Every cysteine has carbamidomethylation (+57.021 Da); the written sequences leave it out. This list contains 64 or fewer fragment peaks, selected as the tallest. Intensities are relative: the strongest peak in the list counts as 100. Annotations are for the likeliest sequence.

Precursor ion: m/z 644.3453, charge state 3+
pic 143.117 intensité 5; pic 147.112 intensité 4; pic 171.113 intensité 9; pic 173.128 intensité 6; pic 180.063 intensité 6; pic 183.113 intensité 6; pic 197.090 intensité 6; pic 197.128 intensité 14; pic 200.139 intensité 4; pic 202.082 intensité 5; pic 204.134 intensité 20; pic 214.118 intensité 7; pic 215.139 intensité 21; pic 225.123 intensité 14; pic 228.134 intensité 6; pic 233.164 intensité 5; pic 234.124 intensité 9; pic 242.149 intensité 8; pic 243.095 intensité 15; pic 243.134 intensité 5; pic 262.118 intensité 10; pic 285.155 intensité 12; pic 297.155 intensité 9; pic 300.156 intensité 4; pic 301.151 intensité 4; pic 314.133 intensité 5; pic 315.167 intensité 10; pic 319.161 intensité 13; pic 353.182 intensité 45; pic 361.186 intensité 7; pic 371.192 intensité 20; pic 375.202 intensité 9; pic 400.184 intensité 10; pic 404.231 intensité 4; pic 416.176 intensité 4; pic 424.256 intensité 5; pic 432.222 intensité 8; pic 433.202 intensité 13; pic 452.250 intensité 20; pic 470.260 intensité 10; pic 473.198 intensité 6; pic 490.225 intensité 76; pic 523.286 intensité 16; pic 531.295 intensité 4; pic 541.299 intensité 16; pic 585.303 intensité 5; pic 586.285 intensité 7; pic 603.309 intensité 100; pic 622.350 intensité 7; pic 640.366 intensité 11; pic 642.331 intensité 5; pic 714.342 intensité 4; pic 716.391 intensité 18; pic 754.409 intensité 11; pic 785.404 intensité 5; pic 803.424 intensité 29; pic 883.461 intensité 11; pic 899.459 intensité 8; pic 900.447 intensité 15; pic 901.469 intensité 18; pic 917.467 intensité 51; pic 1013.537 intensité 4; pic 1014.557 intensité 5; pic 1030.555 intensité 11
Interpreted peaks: y1 +K = 147.112 | y2 +G = 204.134 | y3 +D = 319.161 | y4 +N = 433.202 | y5 +G = 490.225 | y6 +L = 603.309 | y7 +I = 716.391 | y8 +S = 803.424 | y9 +N = 917.467 | y10 +L = 1030.555 | b2 +EL = 243.134 | b3 +Q = 371.192 | b4 +V = 470.260 | b5 +A = 541.299 | b6 +V = 640.366 | b7 +N = 754.409 | b8 +F = 901.469 | b9 +L = 1014.557 | y3-H2O = 301.151 | y4-NH3 = 416.176 | y5-NH3 = 473.198 | y6-H2O = 585.303 | y6-NH3 = 586.285 | y9-H2O = 899.459 | y9-NH3 = 900.447 | b2-H2O = 225.123 | b3-H2O = 353.182 | b4-H2O = 452.250 | b5-H2O = 523.286 | b6-H2O = 622.350 | b8-H2O = 883.461 | a2 = 215.139 | internal VA-CO = 143.117 | internal VA = 171.113 | internal QV-CO = 200.139 | internal NS = 202.082 | internal VN = 214.118 | internal QV = 228.134 | internal NF-CO = 234.124 | internal LQ = 242.149 | internal NF = 262.118 | internal AVN = 285.155 | internal LNS-H2O = 297.155 | internal LNS = 315.167 | internal VNF = 361.186 | internal NFL = 375.202 | internal LGND = 400.184 | internal AVNF = 432.222
Plausible peptides:
1) ELQVAVNFLNSILGNDGK (0.99)
Modifications: none | Molecular formula: C85H139N23O28 | Precursor mass error: -1.0 ppm | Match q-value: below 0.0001 | Protein: Molybdopterin oxidoreductase (B9G79_10835, A0A1Z3N9A3) | Order taken from the database: E1-L2

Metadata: Recorded for this sample: organism: Bdellovibrio bacteriovorus; material: cells; extract: whole cell extract; method: Q Exactive, HCD, 120 min gradient. Enzyme: trypsin. For these spectra the fragmentation method was HCD.